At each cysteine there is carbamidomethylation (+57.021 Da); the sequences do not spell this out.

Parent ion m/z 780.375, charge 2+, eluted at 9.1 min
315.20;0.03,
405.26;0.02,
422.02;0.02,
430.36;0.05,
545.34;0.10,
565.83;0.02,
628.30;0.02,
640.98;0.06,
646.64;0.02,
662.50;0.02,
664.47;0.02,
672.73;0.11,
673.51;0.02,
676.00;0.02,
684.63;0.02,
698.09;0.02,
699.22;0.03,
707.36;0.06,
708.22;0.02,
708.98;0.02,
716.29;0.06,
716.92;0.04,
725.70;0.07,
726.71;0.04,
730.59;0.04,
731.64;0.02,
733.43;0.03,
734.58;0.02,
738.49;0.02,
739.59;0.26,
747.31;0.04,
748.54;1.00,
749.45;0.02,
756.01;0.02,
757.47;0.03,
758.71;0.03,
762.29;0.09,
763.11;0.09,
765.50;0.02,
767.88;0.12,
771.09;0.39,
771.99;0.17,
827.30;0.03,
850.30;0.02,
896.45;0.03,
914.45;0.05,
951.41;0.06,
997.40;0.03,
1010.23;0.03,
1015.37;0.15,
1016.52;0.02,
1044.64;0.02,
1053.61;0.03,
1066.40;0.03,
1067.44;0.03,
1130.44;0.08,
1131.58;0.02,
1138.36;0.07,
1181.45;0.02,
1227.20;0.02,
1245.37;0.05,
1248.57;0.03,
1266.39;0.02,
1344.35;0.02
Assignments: 315.20 (b3) | 545.34 (b5) | 565.83 (y9++) | 672.73 (y11++) | 716.29 (b7-NH3) | 733.43 (b7) | 734.58 (b7 isotope) | 771.09 (prec-H2O++) | 827.30 (y6) | 914.45 (y7) | 997.40 (y8-H2O) | 1010.23 (b9) | 1015.37 (y8) | 1016.52 (y8 isotope) | 1130.44 (y9) | 1131.58 (y9 isotope) | 1138.36 (b10) | 1245.37 (y10) | 1248.57 (b11-H2O)
Peptide candidates: {"SKVDDTSYNKQM(+15.99)K": "confident, 99%"}
Modifications: oxidation on M12
Chemical formula: C64H106N18O25S
Calculated monoisotopic mass: 1558.7297 Da
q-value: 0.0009
Protein's organism: Lactiplantibacillus plantarum
Neutral mass: 1558.735 Da
Order not shown by the fragments: S1-K2, Y8-N9, Q11-K13

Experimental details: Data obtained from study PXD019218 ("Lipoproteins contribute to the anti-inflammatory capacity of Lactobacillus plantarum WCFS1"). The sample analysed here came from Lactiplantibacillus plantarum WCFS1. Experimental condition: strain: WCFS1; material: culture supernatant proteins; medium: chemically defined medium; extract: TCA precipitation, SDS-PAGE gel slices; genotype: lgt deletion mutant; fraction: gel slice 5. enzyme=trypsin. These are CID spectra acquired on LTQ Orbitrap. Fragment masses are of low resolution, good to about 0.5 m/z.